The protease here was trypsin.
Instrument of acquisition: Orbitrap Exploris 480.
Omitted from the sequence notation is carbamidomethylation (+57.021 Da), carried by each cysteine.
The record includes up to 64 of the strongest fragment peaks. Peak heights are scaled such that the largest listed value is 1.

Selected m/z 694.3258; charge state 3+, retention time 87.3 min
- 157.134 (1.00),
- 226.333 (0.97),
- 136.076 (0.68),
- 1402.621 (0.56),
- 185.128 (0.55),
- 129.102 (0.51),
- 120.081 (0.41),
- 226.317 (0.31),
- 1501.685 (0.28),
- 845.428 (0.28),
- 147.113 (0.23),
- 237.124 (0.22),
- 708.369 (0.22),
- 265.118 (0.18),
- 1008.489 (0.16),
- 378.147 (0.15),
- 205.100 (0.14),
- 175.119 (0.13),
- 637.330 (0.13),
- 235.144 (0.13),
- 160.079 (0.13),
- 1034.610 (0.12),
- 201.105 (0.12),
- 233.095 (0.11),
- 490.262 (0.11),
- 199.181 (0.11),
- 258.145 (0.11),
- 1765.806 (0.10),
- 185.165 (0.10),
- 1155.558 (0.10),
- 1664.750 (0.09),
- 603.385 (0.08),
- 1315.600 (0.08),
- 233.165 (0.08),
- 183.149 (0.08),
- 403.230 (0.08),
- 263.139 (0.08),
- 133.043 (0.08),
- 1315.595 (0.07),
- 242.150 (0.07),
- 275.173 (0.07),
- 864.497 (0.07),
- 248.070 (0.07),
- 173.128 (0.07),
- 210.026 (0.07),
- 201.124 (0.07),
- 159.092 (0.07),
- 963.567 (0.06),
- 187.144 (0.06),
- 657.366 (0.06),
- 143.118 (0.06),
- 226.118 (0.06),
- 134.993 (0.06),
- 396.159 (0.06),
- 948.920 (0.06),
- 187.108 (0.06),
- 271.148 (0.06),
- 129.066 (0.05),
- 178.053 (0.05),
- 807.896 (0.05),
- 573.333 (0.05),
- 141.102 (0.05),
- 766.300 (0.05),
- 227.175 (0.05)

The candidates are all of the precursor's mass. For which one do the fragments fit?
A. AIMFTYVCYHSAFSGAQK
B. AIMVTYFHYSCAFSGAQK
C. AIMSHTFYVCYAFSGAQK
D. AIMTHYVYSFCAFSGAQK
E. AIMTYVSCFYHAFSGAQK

Final answer: E, AIMTYVSCFYHAFSGAQK. Number of matched b and y ions: 9 for A, 10 for B, 9 for C, 10 for D and 16 for E.

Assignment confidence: 99%
Matched peaks:
y1	147.113
y2	275.173
y4	403.230
y5	490.262
y6	637.330
y7	708.369
y8	845.428
y9	1008.489
y10	1155.558
y11	1315.595
y12	1402.621
y13	1501.685
y14	1664.750
y15	1765.806
y16^2	948.920
b2	185.128
y1-H2O	129.102
y2-NH3	258.145
y5-NH3^2	237.124
a2	157.134
GA internal	129.066
VS internal	187.108
MT-CO internal	205.100
MT internal	233.095
YV-CO internal	235.144
SC internal	248.070
YV internal	263.139
TY internal	265.118
MTY-H2O internal	378.147
MTY internal	396.159
Imm-F	120.081
Imm-C(cam)	133.043
Imm-Y	136.076
Probably mixed in: ILQAVNFPFLVK [z=2] - b2 227.175, y5 603.385, y7 864.497, y8 963.567, y9 1034.610